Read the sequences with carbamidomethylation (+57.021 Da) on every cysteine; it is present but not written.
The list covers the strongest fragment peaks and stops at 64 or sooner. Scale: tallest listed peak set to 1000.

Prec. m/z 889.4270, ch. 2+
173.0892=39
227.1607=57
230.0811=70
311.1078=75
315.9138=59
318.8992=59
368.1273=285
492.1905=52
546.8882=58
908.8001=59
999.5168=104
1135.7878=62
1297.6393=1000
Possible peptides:
* YM[+15.9949]GLPSNPNLEELER - 0.90
Molecular formula: C76H120N20O27S; Theoretical neutral mass: 1776.8353 Da; Precursor error: +2.4 ppm; Matched intensity: 74%; Cleavages seen: 4 of 14; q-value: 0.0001
Fragment matches: 311.1078 b2 | 368.1273 b3 | 999.5168 y8 | 1297.6393 y11

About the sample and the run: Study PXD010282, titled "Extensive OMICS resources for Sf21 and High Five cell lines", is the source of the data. Species in the dataset: Spodoptera frugiperda and Trichoplusia ni. Digest: trypsin. Processing: isotope clusters collapsed and converted to charge 1; other peaks left as measured.